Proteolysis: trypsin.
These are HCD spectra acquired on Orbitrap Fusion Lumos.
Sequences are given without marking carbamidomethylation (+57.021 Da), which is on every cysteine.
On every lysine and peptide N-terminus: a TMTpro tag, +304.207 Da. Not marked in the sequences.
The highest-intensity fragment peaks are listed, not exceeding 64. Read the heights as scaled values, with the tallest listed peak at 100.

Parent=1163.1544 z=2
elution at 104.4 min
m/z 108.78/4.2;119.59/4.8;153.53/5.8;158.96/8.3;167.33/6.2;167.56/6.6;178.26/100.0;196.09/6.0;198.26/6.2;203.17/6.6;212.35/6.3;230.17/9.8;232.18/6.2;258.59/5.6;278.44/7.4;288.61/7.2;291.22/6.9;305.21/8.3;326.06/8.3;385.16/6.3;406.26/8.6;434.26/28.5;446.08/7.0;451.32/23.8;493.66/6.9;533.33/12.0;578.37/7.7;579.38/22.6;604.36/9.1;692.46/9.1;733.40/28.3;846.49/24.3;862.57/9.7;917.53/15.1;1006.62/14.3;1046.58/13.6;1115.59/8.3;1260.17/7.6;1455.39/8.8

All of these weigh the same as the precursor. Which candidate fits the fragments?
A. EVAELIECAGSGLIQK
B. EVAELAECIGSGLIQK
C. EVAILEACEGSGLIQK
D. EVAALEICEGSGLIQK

The answer is EVAELAECIGSGLIQK, option B.

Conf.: 99%
Peak assignments:
y1	451.32
y2	579.38
y3	692.46
y5	862.57
y7	1006.62
b1	434.26
b2	533.33
b3	604.36
b4	733.40
b5	846.49
b6	917.53
b7	1046.58
a1	406.26
whole tag	305.21